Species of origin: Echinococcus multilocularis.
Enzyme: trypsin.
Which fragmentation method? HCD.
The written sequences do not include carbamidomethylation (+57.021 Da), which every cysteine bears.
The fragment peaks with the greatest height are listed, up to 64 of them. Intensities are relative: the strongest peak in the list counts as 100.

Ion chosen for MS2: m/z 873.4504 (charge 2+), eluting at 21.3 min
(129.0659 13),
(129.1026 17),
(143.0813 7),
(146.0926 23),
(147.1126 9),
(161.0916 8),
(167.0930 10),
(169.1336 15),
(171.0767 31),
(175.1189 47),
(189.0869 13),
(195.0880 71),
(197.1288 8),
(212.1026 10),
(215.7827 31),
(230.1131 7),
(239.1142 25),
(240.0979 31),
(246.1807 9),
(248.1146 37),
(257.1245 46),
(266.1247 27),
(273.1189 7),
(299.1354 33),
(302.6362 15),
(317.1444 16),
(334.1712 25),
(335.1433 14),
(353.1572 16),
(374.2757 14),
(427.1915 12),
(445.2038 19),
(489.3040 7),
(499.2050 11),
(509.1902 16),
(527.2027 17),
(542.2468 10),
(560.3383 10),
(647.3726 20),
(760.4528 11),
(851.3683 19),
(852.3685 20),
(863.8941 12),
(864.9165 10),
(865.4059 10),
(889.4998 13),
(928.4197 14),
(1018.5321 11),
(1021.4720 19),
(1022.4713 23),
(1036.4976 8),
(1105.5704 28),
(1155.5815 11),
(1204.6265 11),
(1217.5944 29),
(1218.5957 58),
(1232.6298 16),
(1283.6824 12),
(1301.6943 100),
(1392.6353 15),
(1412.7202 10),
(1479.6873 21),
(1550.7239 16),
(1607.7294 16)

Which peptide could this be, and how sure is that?
STQQPVSEELSADKVK
Estimated confidence: very high, 99%

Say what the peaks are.
129.1026 y1-H2O, 147.1126 y1, 161.0916 a2, 171.0767 b2-H2O, 189.0869 b2, 246.1807 y2, 299.1354 b3-H2O, 317.1444 b3, 374.2757 y3, 427.1915 b4-H2O, 445.2038 b4, 489.3040 y4, 542.2468 int PVSEE, 560.3383 y5, 647.3726 y6, 760.4528 y7, 889.4998 y8, 1018.5321 y9, 1105.5704 y10, 1204.6265 y11, 1283.6824 y12-H2O, 1301.6943 y12, 1412.7202 y13-NH3

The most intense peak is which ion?
You are looking at y12 at m/z 1301.6943, which corresponds to the last 12 residues (PVSEELSADKVK), charge 1+.